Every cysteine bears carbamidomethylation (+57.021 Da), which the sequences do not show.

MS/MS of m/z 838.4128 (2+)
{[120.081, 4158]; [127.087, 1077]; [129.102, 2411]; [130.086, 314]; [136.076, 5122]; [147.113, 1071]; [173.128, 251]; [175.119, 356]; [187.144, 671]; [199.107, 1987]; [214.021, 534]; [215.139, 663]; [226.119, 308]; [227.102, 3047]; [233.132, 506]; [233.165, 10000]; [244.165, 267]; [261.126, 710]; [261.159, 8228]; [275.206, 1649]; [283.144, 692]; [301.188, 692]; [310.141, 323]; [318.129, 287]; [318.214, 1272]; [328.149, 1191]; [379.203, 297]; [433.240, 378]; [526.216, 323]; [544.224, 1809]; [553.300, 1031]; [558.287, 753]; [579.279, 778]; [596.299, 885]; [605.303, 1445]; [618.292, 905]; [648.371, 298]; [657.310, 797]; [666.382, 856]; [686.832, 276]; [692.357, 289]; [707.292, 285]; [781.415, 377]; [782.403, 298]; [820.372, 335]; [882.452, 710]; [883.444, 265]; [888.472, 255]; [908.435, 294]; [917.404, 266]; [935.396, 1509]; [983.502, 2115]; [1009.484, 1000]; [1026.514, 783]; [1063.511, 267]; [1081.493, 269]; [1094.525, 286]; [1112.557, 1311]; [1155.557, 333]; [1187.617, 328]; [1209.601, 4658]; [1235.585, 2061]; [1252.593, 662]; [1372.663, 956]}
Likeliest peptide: no peptide assigned

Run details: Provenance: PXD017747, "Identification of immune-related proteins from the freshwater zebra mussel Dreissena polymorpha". Sample: Dreissena polymorpha. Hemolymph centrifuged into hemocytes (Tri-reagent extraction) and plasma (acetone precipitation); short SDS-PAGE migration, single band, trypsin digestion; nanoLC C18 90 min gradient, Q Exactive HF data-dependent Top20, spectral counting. The proteins underwent trypsin digestion. Measurements were performed with Q Exactive HF as the instrument.